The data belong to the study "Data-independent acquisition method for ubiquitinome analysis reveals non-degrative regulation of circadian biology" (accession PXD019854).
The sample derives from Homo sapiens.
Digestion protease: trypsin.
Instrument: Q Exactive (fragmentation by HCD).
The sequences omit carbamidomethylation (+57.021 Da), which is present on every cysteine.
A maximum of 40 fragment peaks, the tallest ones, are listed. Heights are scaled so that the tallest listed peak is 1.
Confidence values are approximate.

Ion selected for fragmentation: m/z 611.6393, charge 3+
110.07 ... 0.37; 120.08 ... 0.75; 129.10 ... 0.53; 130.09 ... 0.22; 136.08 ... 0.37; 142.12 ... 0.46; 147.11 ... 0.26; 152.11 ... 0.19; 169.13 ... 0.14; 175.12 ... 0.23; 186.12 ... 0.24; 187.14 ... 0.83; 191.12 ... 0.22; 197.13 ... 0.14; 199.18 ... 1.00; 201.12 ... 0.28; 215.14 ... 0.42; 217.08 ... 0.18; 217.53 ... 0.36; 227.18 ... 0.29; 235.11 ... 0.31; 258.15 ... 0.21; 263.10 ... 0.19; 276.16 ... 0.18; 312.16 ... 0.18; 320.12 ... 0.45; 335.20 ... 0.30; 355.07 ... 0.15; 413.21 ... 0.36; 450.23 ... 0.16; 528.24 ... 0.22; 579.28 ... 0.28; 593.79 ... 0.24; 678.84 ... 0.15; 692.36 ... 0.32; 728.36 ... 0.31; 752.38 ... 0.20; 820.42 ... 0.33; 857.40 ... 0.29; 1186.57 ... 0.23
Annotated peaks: y1+ (147.11), y2+ (276.16), y3+ (413.21), y4+ (528.24), y6+ (728.36), y7+ (857.40), y9+ (1186.57), y9++ (593.79), y11++ (678.84), y12++ (752.38), b2+ (215.14), y1-H2O+ (129.10), y1-NH3+ (130.09), y2-H2O+ (258.15), b2-H2O+ (197.13), b3-H2O+ (312.16), a2+ (187.14), internal-LS (201.12), internal-TD (217.08), internal-DF-CO (235.11), internal-DF (263.10), internal-DFG (320.12), immonium H (110.07), immonium F (120.08)
Possible sequences:
  LTDFGLSK[GG]ESIDHEK, probability 99%
Calculated monoisotopic mass: 1831.8952 Da
Explained intensity: 60%
Cleavages seen: 10 of 14
Species: Homo sapiens
Precursor neutral mass: 1831.896 Da
Order not fixed by the main ion series: L1-T2, G5-L6, S7-K8, S10-I11